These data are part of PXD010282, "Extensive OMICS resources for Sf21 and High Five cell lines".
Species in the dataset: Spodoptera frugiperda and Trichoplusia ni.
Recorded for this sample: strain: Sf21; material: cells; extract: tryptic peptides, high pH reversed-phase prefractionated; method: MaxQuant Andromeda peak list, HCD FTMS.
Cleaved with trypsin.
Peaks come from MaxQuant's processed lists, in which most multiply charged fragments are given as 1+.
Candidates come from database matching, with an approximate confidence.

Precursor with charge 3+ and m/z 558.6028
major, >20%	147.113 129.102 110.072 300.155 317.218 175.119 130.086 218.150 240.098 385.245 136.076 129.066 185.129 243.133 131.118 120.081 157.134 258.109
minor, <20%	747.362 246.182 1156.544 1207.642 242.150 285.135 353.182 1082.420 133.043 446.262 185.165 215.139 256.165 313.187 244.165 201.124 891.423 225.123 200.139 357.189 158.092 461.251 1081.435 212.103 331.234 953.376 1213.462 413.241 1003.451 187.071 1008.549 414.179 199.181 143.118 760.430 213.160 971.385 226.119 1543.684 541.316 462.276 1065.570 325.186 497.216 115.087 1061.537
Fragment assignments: 147.113 is y1; 218.150 is y2; 331.234 is y3; 462.276 is y4; 891.423 is y8; 1156.544 is y10; 242.150 is b2; 129.102 is y1-H2O; 130.086 is y1-NH3; 200.139 is y2-H2O; 201.124 is y2-NH3; 1543.684 is y13-NH3; 225.123 is b2-NH3; 353.182 is b3-H2O; 414.179 is int. EFH; 110.072 is immonium H; 120.081 is immonium F
ID: IQEFHQNGEEMIAK
P(correct): 99%
Monoisotopic mass: 1672.7879 Da; Precursor error: -0.8 ppm; Matched intensity: 37%; From protein: SFRICE_013846 (LOC118269318, A0A2H1WTM8); Position in protein: 250-263; Observed mass: 1672.787 Da